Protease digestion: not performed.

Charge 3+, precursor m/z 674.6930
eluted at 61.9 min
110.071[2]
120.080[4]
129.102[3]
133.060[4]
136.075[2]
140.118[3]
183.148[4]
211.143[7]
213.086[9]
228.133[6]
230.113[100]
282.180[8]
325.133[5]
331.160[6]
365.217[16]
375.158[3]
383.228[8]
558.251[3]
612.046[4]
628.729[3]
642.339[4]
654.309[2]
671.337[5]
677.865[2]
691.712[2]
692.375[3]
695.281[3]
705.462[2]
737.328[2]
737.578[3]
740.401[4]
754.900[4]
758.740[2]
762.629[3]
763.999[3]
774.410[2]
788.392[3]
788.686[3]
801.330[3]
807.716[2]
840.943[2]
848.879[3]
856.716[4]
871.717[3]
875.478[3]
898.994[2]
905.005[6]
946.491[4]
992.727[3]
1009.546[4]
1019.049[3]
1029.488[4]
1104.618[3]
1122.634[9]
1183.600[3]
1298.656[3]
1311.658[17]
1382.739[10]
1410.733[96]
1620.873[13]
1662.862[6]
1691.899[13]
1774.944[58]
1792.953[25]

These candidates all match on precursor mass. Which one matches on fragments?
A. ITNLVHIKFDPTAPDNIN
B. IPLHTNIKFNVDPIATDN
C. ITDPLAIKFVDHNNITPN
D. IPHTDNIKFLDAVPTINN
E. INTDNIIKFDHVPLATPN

Choice E (INTDNIIKFDHVPLATPN). Tally of matched b and y ions: 2 for A, 2 for B, 6 for C, 3 for D and 11 for E.

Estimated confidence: high, 99%
Peak identities:
- y1, 133.060
- y2, 230.113
- y3, 331.160
- b2, 228.133
- b5, 558.251
- b6, 671.337
- b11, 1311.658
- b12, 1410.733
- b14, 1620.873
- b15, 1691.899
- b16, 1792.953
- y2-NH3, 213.086
- b6-NH3, 654.309
- b16-H2O, 1774.944
- a12, 1382.739
- internal PL-CO, 183.148
- internal PL, 211.143
- internal PLA, 282.180
- internal PLAT, 383.228
- imm(H), 110.071
- imm(F), 120.080